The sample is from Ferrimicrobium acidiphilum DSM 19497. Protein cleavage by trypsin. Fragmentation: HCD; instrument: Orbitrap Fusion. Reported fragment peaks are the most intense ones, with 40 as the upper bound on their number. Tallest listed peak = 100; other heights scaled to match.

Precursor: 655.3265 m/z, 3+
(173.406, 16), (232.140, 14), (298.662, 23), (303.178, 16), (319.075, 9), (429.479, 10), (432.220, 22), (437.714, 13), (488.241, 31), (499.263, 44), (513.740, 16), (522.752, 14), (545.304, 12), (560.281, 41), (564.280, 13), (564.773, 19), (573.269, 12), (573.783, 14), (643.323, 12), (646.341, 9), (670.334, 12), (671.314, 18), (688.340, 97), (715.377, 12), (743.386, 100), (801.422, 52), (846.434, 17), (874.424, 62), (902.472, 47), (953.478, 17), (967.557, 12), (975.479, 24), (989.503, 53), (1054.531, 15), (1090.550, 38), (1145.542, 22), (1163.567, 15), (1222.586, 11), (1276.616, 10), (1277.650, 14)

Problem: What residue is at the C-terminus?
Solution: Arginine [R].

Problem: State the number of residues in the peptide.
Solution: Residues: 18.

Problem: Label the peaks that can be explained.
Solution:
y2 232.140
y3 303.178
y4 432.220
y5 560.281
y6 688.340
y7 801.422
y8 902.472
y9 989.503
y10 1090.550
b5 499.263
b6++ 298.662
b7 743.386
b8 874.424
b8++ 437.714
b9 975.479
b9++ 488.241
y6-H2O 670.334
y6-NH3 671.314
b10-H2O++ 522.752
b11-H2O 1145.542
b11-H2O++ 573.269
a8 846.434

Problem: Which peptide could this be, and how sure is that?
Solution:
* RSPSAPFMTSTLQQEAGR [99%]

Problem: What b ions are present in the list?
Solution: b5, b6, b7, b8 and b9.

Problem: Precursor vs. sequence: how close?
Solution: Calculation gives m/z 655.3267, hence an error of -0.2 ppm.